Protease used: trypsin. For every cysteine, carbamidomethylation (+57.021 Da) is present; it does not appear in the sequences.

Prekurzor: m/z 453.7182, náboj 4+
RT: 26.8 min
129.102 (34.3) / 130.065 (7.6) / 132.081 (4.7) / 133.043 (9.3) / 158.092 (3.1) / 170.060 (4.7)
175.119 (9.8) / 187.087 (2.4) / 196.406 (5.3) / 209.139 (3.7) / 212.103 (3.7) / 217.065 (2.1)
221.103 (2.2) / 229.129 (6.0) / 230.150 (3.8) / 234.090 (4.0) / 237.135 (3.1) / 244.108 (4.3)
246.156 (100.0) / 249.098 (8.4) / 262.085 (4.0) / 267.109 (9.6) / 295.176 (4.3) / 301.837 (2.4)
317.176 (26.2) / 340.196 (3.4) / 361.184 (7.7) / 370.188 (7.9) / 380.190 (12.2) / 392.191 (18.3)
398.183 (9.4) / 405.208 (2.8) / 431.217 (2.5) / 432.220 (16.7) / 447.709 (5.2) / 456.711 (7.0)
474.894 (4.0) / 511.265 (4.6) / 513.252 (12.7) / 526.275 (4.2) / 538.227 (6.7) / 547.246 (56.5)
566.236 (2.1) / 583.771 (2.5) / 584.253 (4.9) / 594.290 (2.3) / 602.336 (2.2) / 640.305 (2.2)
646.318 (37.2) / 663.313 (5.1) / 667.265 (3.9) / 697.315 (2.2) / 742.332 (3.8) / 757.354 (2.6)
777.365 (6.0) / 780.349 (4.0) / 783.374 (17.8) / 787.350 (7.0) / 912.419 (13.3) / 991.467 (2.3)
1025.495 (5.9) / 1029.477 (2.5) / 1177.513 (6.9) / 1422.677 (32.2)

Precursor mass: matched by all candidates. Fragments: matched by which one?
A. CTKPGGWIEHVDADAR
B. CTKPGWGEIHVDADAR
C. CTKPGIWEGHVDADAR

Chosen: A (CTKPGGWIEHVDADAR). Matched b and y ion counts: 19 for A, 17 for B and 14 for C.

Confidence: 0.99
Peak labels: 133.043: a1; 158.092: y1-NH3; 175.119: y1; 209.139: int HV-CO; 212.103: int PGG; 229.129: y2-NH3; 230.150: int TK; 234.090: a2; 237.135: int HV; 244.108: int GW; 246.156: y2; 249.098: int EH-H2O; 262.085: b2; 267.109: int EH; 340.196: int KPGG; 361.184: y3; 380.190: int IEH; 392.191: y7²⁺; 398.183: int PGGW; 432.220: y4; 447.709: y8-H2O²⁺; 456.711: y8²⁺; 474.894: y13³⁺; 511.265: int PGGWI; 513.252: y9²⁺; 547.246: y5; 583.771: b10²⁺; 584.253: b6-NH3; 640.305: int PGGWIE; 646.318: y6; 663.313: y12²⁺; 783.374: y7; 787.350: b7; 912.419: y8; 1025.495: y9; 1029.477: b9; 1422.677: y13